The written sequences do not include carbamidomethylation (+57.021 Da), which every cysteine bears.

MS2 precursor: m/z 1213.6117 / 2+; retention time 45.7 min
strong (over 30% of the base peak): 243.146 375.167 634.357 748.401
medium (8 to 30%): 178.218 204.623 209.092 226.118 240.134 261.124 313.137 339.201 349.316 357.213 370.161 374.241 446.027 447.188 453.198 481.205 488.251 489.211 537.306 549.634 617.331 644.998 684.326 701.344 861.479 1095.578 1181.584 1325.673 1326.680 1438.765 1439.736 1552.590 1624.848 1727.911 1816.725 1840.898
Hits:
  NKTELDTWIETSFLNPYNIK (confidence 99%)
Theoretical neutral mass: 2425.2165 Da
Error: -3.2 ppm
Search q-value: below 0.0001
Peak identities: 226.118 is b2-17 | 243.146 is b2 | 261.124 is internal-PY | 357.213 is y3-17 | 374.241 is y3 | 375.167 is internal-NPY | 488.251 is internal-LNPY | 489.211 is internal-NPYN | 537.306 is y4 | 617.331 is y5-17 | 634.357 is y5 | 684.326 is b6-17 | 701.344 is b6 | 748.401 is y6 | 861.479 is y7 | 1095.578 is y9 | 1325.673 is y11 | 1326.680 is y11 M+1 | 1438.765 is y12 | 1624.848 is y13 | 1840.898 is y15

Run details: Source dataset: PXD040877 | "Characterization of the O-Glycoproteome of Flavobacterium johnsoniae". The sample was sourced from Flavobacterium johnsoniae UW101. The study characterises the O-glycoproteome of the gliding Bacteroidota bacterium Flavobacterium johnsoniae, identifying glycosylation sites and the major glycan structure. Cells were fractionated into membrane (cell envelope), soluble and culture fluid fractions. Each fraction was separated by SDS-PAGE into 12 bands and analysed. Protease: trypsin. The instrument was Orbitrap Fusion Lumos.